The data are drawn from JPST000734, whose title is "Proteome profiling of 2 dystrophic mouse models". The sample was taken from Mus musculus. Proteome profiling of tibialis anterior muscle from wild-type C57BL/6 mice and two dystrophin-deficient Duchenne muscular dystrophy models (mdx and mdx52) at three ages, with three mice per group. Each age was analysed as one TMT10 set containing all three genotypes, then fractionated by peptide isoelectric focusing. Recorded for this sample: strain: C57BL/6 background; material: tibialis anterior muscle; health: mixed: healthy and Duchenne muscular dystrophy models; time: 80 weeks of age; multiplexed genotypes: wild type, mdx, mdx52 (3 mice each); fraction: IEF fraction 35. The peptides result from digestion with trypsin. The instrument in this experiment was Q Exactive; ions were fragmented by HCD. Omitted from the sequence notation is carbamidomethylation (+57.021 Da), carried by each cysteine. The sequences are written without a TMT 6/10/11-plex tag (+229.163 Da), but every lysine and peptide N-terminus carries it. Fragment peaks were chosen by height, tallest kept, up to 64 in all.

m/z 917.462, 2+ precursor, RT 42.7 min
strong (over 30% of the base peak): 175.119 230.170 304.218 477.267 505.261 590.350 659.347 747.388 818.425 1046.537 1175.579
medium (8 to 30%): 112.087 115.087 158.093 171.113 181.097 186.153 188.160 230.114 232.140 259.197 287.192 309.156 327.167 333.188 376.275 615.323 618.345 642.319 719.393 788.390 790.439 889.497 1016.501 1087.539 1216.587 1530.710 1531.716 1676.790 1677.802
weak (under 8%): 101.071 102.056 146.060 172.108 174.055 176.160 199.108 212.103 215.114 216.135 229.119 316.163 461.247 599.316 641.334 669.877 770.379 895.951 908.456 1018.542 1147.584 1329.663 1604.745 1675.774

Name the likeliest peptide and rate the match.
GW[Dioxidation]LEAVEEPTQTGR
Match confidence: 90%

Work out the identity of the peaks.
659.347 → y(6)
230.170 → whole tag
747.388 → b(4)
818.425 → b(5)
505.261 → b(2)
1046.537 → b(7)
175.119 → y(1)
1175.579 → b(8)
477.267 → a(2)
590.350 → a(3)
788.390 → y(7)
618.345 → b(3)
158.093 → y(1)-NH3
1087.539 → y(10)
719.393 → a(4)
1531.716 → y(13)-NH3 isotope
309.156 → internal-PTQ-H2O
287.192 → b(1)
1530.710 → y(13)-NH3
327.167 → internal-PTQ
642.319 → y(6)-NH3
1016.501 → y(9)
181.097 → internal-PT-H2O
232.140 → y(2)
112.087 → imm R-NH3
230.114 → internal-TQ
259.197 → a(1)
171.113 → internal-AV
1216.587 → y(11)
333.188 → y(3)
461.247 → y(4)
641.334 → y(6)-H2O
1329.663 → y(12)
908.456 → p-H2O²⁺
212.103 → internal-TQ-H2O
316.163 → y(3)-NH3
1018.542 → a(7)
215.114 → y(2)-NH3
770.379 → y(7)-H2O
199.108 → internal-PT
1147.584 → a(8)
229.119 → internal-VE
101.071 → imm Q
102.056 → imm E

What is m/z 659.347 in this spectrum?
Assignment for m/z 659.347: y(6), i.e. the last 6 residues (PTQTGR), charge 1+.

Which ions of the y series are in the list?
y1, y2, y3, y4, y6, y7, y9, y10, y11 and y12.

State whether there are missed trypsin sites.
Missed sites: 0.

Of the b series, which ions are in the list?
b1, b2, b3, b4, b5, b7 and b8.